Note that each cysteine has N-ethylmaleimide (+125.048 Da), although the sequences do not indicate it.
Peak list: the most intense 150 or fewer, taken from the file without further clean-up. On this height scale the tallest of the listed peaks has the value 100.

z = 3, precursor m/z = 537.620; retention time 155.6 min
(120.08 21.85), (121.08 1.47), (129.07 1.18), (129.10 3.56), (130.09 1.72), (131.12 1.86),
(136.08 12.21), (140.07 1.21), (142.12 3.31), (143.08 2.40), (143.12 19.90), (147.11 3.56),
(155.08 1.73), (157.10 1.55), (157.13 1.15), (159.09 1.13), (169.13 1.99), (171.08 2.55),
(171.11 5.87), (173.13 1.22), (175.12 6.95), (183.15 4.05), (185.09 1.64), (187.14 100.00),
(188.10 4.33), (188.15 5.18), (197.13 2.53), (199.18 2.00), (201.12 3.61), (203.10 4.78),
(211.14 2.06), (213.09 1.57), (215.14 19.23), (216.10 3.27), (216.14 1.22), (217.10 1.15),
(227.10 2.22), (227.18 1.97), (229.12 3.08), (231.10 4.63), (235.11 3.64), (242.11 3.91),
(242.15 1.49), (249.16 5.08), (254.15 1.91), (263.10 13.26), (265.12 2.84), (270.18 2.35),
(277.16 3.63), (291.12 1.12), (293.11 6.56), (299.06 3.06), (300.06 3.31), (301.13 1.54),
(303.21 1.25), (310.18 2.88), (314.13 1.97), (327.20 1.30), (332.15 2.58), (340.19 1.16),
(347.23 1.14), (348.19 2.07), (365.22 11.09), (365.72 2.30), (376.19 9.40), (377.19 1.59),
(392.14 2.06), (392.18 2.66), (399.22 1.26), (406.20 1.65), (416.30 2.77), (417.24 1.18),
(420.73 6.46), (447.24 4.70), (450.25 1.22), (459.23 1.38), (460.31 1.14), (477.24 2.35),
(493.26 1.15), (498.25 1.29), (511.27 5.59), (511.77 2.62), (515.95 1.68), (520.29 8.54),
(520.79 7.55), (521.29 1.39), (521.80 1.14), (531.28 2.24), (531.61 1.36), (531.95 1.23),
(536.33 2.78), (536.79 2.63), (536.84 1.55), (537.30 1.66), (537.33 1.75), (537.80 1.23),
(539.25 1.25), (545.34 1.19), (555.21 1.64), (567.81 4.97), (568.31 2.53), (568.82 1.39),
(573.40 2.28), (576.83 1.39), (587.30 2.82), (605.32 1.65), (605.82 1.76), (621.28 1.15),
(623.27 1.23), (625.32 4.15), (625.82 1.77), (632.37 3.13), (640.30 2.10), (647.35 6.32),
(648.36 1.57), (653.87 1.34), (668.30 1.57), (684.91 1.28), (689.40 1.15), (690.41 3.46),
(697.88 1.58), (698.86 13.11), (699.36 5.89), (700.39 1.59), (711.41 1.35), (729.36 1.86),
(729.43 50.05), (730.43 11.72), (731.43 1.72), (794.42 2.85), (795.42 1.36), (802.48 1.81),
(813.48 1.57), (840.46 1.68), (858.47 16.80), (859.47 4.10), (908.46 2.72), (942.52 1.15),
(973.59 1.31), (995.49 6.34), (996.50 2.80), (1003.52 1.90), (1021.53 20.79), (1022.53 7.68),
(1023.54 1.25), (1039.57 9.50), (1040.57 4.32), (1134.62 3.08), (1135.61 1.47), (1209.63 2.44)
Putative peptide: TIFDIYEPSELKR (99%)
PTMs: none; Share of listed intensity explained: 64%; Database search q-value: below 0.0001; Order not shown by the fragments: T1-I2
Matched peaks:
120.08	Imm-F
121.08	Imm-F isotope
136.08	Imm-Y
157.10	internal PS-CO
175.12	y1
185.09	internal PS
187.14	a2
188.15	a2 isotope
197.13	b2-H2O
201.12	internal DI-CO
215.14	b2
216.14	b2 isotope
227.10	internal EP
229.12	internal DI
235.11	internal FD-CO
249.16	internal IY-CO
263.10	internal FD
265.12	internal YE-CO
277.16	internal IY
293.11	internal YE
303.21	y2
314.13	internal EPS
365.22	y6^2
365.72	y6^2 isotope
376.19	internal IFD
377.19	internal IFD isotope
392.18	internal DIY
406.20	internal IYE
416.30	y3
420.73	y7-H2O^2
459.23	b4-H2O
477.24	b4
511.27	y8^2
511.77	y8^2 isotope
539.25	internal FDIY
545.34	y4
567.81	y9^2
568.31	y9^2 isotope
568.82	y9^2 2nd isotope
625.32	y10^2
625.82	y10^2 isotope
632.37	y5
698.86	y11^2
699.36	y11^2 isotope
711.41	y6-H2O
729.43	y6
730.43	y6 isotope
731.43	y6 2nd isotope
840.46	y7-H2O
858.47	y7
859.47	y7 isotope
1003.52	y8-H2O
1021.53	y8
1022.53	y8 isotope
1023.54	y8 2nd isotope
1134.62	y9
1135.61	y9 isotope
Looks chimeric with: NTSGPLPEIIHQFR (3+), giving b2 216.10, y3 450.25, y4 587.30, y5 700.39, y6 813.48, y7 942.52, y8 1039.57

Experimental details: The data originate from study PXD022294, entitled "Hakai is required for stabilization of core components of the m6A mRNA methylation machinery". The specimen is from Drosophila melanogaster. Conditions of this sample: strain: S2R+; material: cells; genotype: control knockdown (lacZ dsRNA). The digest was prepared with trypsin. Peptides were fragmented with HCD and the spectra were recorded on Q Exactive Plus.